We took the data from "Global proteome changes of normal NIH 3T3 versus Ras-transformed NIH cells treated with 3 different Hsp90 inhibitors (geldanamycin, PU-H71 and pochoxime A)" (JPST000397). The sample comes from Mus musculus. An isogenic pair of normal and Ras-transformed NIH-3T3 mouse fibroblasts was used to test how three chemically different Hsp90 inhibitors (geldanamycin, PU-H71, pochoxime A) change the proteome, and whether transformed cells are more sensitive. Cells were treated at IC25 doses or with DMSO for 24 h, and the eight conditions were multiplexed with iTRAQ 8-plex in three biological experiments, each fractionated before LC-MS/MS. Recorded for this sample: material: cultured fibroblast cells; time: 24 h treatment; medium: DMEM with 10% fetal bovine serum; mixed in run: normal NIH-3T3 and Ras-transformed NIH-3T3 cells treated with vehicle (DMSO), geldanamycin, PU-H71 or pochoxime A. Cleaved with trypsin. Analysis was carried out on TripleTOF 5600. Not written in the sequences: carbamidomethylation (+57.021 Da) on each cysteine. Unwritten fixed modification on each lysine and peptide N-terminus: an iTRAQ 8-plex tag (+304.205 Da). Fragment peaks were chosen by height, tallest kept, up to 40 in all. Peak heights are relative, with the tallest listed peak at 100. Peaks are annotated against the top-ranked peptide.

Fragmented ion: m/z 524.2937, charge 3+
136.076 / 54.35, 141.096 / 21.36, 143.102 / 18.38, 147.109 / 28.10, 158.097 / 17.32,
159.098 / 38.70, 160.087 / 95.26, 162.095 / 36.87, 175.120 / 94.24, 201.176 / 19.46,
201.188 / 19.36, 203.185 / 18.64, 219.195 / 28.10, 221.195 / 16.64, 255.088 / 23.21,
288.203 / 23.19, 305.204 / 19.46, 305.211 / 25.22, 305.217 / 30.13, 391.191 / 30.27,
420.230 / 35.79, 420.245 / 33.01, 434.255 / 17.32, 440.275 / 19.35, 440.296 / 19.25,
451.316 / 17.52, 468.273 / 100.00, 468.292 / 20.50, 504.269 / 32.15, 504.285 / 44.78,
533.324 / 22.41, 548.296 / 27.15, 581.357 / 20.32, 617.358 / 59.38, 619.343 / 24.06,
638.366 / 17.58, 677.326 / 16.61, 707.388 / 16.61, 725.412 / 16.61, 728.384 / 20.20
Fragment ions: imm(Y) 136.08, y1 175.12, tag ion 305.21, y3 391.19, a1 440.28, b1 468.27, y4 504.27, b2 581.36, y5 617.36, b4 725.41, y6-NH3 728.38
Peptide: YLGSTQLLSER
Certainty: very high, 99%
Could also be: none
Modified residues: only the fixed ones | Mass error: -4.9 ppm | Bond coverage: 7 of 10 | Measured neutral mass: 1569.859 Da | Order not fixed by the main ion series: G3-S4, T5-Q6, S9-E10